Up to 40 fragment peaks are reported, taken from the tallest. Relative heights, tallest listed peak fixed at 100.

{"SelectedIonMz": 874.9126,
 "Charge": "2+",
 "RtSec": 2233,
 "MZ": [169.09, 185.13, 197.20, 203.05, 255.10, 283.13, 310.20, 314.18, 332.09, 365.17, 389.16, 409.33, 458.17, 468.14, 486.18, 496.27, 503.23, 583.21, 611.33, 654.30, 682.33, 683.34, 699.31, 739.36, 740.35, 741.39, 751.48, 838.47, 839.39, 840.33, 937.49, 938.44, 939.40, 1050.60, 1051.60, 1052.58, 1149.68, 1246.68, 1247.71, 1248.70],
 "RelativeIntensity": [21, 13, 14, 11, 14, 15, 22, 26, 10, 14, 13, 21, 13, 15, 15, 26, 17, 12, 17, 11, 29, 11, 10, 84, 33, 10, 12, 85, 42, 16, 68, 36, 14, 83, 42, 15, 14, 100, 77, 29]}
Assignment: DSEGNPVLVVGADMSMK
How sure: secure
Runners-up: none found
Error: -0.8 ppm
Ions assigned:
- b2-18, 185.13
- b2, 203.05
- b3-18, 314.18
- b3, 332.09
- y3, 365.17
- b4, 389.16
- b5-17, 486.18
- y4, 496.27
- b5, 503.23
- b6-17, 583.21
- y5, 611.33
- y6 or b7-17, 682.33
- b7, 699.31
- y7, 739.36
- y7 isotope, 740.35
- y8, 838.47
- y8 isotope, 839.39
- y9, 937.49
- y9 isotope, 938.44
- y10, 1050.60
- y10 isotope, 1051.60
- y11, 1149.68
- y12, 1246.68
- y12 isotope, 1247.71

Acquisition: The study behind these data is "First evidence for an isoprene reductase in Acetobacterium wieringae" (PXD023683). Recorded for this sample: organism: enrichment culture (Acetobacterium wieringae and Comamonas sp.); material: cells; medium: H2/bicarbonate minimal medium; treatment: no isoprene; time: 10 days. The digesting enzyme was trypsin. Fragmentation was carried out by HCD, with Orbitrap Fusion Lumos as the instrument. Fragment masses are of low resolution, good to about 0.5 m/z.